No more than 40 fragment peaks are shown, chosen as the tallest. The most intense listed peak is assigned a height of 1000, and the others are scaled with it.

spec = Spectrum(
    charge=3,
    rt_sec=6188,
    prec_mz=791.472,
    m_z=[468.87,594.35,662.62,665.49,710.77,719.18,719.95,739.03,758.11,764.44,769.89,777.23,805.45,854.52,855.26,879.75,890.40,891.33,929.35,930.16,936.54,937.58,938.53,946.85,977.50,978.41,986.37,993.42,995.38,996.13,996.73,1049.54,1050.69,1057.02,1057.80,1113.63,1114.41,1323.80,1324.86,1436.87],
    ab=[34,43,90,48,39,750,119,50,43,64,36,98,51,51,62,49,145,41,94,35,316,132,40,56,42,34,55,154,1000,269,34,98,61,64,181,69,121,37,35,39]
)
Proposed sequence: TGPKPIAVGDLPVSVRGLVQQIK (0.99)
Formula: C107H186N30O30; Explained intensity: 73%; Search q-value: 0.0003; Protein match: Probable 6-phospho-beta-glucosidase (licH, P46320); Residues: 362-384; Protein's organism: Bacillus subtilis; Precursor neutral mass: 2371.394 Da
Fragment annotation:
  468.87 b_10^2
  594.35 b_6
  662.62 y_12^2 or b_20^3
  665.49 b_7
  719.18 y_13^2
  739.03 y_21^3
  764.44 b_8
  854.52 y_16^2
  879.75 b_18^2
  890.40 y_17^2
  929.35 b_19^2
  936.54 b_10
  937.58 b_10 isotope
  946.85 y_18^2
  993.42 b_20^2
  995.38 y_19^2
  1049.54 b_11
  1050.69 b_11 isotope
  1057.02 b_21^2
  1113.63 b_22^2
  1323.80 y_12
  1324.86 y_12 isotope
  1436.87 y_13

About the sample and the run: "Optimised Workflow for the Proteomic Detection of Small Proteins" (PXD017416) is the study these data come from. Species sampled: Bacillus subtilis subsp. subtilis str. 168. Conditions of this sample: strain: 168 trp+; material: cells; extract: Lys-C digest; method: LTQ Orbitrap Elite, CID. The method of fragmentation was CID. Fragments were measured at unit resolution, so match them within 0.5 m/z.